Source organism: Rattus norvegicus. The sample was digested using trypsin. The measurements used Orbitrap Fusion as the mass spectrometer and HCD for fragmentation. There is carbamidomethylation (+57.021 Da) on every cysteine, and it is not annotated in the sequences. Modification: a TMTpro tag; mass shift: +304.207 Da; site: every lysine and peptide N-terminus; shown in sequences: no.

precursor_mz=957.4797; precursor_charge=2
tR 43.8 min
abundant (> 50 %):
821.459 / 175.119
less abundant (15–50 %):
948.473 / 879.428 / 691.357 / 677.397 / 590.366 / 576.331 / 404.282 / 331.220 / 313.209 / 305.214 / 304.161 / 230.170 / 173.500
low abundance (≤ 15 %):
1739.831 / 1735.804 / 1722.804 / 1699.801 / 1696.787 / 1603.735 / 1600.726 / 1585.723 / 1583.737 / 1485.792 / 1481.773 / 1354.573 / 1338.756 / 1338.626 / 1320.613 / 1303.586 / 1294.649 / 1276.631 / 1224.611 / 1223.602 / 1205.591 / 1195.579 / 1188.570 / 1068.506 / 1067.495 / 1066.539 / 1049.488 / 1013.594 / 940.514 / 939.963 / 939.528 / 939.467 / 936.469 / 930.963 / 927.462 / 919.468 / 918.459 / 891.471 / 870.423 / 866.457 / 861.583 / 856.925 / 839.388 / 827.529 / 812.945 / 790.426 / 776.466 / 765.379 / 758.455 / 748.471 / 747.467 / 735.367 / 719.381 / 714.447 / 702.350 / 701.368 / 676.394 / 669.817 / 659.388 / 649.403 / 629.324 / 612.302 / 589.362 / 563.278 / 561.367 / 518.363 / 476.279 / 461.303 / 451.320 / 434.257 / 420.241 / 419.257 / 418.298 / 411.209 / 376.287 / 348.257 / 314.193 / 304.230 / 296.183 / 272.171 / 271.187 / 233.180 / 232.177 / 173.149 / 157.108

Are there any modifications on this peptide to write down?
No, nothing to report.

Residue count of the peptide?
14 residues in total.

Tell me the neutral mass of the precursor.
Computed: 1912.945 Da. Method: (m/z − 1.00728) × 2.

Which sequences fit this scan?
VGDDVEFEVSSDRR, firm

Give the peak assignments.
175.12 -> y1, 331.22 -> y2, 719.38 -> y6, 1223.60 -> y10, 612.30 -> y10++, 1338.63 -> y11, 669.82 -> y11++, 404.28 -> b1, 461.30 -> b2, 576.33 -> b3, 691.36 -> b4, 790.43 -> b5, 919.47 -> b6, 1066.54 -> b7, 1195.58 -> b8, 1294.65 -> b9, 1583.74 -> b12, 1739.83 -> b13, 870.42 -> b13++, 157.11 -> y1-H2O, 313.21 -> y2-H2O, 314.19 -> y2-NH3, 701.37 -> y6-H2O, 702.35 -> y6-NH3, 1205.59 -> y10-H2O, 1320.61 -> y11-H2O, 1276.63 -> b9-H2O, 1722.80 -> b13-NH3, 376.29 -> a1, 891.47 -> a6, 948.47 -> parent-H2O++, 305.21 -> cleaved tag, 1224.61 -> y10 isotope

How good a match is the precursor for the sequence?
That is an error of -0.1 ppm, since the calculated m/z is 957.4798.

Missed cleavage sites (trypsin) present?
Yes, 1; the enzyme did not cut after R13.

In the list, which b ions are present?
b1, b2, b3, b4, b5, b6, b7, b8, b9, b12 and b13.